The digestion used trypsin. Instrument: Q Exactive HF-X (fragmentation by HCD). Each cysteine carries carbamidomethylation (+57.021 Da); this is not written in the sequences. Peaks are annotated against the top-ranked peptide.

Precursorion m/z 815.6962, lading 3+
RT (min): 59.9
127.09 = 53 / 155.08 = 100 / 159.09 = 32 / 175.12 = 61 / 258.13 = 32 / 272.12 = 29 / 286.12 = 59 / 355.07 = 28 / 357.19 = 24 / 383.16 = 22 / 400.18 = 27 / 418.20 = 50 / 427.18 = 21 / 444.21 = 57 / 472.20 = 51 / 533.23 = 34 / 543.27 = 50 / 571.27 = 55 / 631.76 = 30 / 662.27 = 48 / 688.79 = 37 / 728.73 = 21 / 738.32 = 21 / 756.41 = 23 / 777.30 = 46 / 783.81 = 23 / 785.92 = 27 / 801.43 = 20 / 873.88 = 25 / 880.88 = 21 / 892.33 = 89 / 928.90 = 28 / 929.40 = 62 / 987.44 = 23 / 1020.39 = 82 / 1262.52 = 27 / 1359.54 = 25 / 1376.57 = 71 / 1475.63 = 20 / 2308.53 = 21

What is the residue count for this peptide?
It has 20 residues.

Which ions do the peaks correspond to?
y1 (175.12) | y3 (418.20) | y4 (533.23) | y5 (662.27) | y6 (777.30) | y7 (892.33) | y8 (1020.39) | y9 (1262.52) | y9 2+ (631.76) | y10 (1376.57) | y10 2+ (688.79) | y11 (1475.63) | y11 2+ (738.32) | y14 2+ (873.88) | y16 2+ (987.44) | b2 (155.08) | b3 (286.12) | b4 (472.20) | b5 (571.27) | y10-NH3 (1359.54) | y15-H2O 2+ (928.90) | y15-NH3 2+ (929.40) | a2 (127.09) | a3 (258.13) | a4 (444.21) | a5 (543.27) | internal-GDV (272.12) | internal-NK(+114.04) (357.19) | internal-VQGD (400.18) | W immonium (159.09)

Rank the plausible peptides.
GPMWVQGDVVNK(+114.04)QDDEDQDR (99%)

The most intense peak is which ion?
For m/z 155.08, the assignment is b2: the first 2 residues (GP), charge 1+.

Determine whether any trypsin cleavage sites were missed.
None present.

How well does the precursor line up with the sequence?
The m/z calculates to 815.6960, so the error is +0.2 ppm.